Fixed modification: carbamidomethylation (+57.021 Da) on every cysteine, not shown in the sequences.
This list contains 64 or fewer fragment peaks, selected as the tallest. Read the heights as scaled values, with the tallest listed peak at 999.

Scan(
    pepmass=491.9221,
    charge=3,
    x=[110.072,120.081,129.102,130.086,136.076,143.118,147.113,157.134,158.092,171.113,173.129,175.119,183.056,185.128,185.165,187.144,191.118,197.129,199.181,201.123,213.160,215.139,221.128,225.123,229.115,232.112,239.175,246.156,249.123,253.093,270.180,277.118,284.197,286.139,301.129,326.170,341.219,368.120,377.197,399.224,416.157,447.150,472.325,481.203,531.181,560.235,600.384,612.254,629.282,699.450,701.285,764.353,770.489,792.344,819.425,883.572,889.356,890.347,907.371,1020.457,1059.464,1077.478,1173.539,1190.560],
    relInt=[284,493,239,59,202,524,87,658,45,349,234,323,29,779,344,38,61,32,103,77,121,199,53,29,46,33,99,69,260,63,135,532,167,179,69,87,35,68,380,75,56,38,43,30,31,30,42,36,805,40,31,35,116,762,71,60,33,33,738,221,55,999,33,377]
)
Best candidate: IAVLGLDYHDMAR [99%]
PTMs: none
Formula: C65H104N18O19S
Theoretical neutral mass: 1472.7446 Da
Precursor error: -0.1 ppm
Matched intensity: 73%
Cleavages seen: 10 of 12
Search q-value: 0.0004
Measured neutral mass: 1472.744 Da
Fragment annotation:
* 110.07 = H immonium
* 136.08 = Y immonium
* 143.12 = int. AV-CO
* 157.13 = a2
* 158.09 = y1-NH3
* 171.11 = int. AV
* 175.12 = y1
* 185.13 = b2
* 185.17 = int. VL-CO
* 213.16 = int. VL
* 246.16 = y2
* 253.09 = int. HD
* 270.18 = int. VLG
* 284.20 = b3
* 286.14 = int. GLD
* 301.13 = int. YH
* 341.22 = int. AVLG
* 377.20 = y3
* 399.22 = int. LGLD
* 416.16 = int. DYH
* 531.18 = int. DYHD
* 612.25 = y5-NH3
* 629.28 = y5
* 792.34 = y6
* 889.36 = y7-H2O
* 890.35 = y7-NH3
* 907.37 = y7
* 1020.46 = y8
* 1059.46 = y9-H2O
* 1077.48 = y9
* 1173.54 = y10-NH3
* 1190.56 = y10

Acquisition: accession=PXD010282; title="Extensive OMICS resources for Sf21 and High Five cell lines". The study covers Spodoptera frugiperda and Trichoplusia ni. The sample: strain: Sf21; material: cells; extract: tryptic peptides, high pH reversed-phase prefractionated; method: MaxQuant Andromeda peak list, HCD FTMS. The proteins underwent trypsin digestion. Fragment m/z values are singly charged equivalents where a charge could be assigned, and as recorded otherwise.